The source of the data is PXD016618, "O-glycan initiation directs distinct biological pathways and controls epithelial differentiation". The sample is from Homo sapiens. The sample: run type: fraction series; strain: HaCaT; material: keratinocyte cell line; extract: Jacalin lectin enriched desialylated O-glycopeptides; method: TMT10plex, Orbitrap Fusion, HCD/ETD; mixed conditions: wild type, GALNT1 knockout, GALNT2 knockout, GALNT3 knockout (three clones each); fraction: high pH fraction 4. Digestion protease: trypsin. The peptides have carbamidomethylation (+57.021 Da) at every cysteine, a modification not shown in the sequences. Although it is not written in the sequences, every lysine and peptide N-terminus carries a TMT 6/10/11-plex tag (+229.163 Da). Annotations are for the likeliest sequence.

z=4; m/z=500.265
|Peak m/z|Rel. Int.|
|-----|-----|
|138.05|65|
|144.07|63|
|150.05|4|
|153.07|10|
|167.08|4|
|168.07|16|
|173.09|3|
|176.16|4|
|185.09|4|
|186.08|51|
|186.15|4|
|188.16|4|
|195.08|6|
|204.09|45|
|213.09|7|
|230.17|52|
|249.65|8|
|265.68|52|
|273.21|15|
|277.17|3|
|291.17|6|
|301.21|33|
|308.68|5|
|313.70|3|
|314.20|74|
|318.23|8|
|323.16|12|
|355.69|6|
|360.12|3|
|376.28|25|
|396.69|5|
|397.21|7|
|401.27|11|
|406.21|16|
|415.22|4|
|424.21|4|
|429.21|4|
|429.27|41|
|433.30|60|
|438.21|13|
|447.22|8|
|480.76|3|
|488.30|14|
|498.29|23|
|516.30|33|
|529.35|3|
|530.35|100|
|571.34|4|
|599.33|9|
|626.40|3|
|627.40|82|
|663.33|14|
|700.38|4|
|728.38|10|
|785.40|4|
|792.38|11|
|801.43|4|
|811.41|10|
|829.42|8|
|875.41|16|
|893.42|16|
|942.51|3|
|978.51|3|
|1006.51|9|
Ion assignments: -
Putative peptide: unknown
Precursor neutral mass: 1997.031 Da